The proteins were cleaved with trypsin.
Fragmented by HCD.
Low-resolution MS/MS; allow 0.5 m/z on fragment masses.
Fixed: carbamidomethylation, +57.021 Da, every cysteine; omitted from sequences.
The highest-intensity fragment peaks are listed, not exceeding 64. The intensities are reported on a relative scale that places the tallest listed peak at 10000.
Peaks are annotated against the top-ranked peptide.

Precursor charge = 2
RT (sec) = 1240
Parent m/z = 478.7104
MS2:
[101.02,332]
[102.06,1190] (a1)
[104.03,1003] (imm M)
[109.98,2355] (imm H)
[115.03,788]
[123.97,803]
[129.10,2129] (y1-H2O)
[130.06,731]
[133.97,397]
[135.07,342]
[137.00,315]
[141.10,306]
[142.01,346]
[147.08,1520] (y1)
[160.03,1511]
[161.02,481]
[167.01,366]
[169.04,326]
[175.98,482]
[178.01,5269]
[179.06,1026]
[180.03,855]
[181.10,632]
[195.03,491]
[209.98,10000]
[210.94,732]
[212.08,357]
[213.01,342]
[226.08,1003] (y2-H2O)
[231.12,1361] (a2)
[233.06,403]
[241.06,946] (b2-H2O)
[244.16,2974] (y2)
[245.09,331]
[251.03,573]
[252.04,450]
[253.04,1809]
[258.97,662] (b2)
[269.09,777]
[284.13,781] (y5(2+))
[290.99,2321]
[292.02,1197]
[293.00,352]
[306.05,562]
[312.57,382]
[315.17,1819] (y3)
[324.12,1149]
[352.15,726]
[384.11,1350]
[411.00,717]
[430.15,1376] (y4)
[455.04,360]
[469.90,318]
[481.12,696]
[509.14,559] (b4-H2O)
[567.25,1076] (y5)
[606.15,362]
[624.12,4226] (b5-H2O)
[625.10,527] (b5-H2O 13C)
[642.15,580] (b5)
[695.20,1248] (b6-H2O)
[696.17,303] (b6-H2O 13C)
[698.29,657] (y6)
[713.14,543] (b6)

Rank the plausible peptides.
EEMHDAPK, probability 99%

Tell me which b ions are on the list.
b2, b5 and b6.

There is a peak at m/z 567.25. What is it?
That's y5 at m/z 567.25, in other words the last 5 residues (HDAPK), charge 1+.

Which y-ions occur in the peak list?
y1, y2, y3, y4, y5 and y6.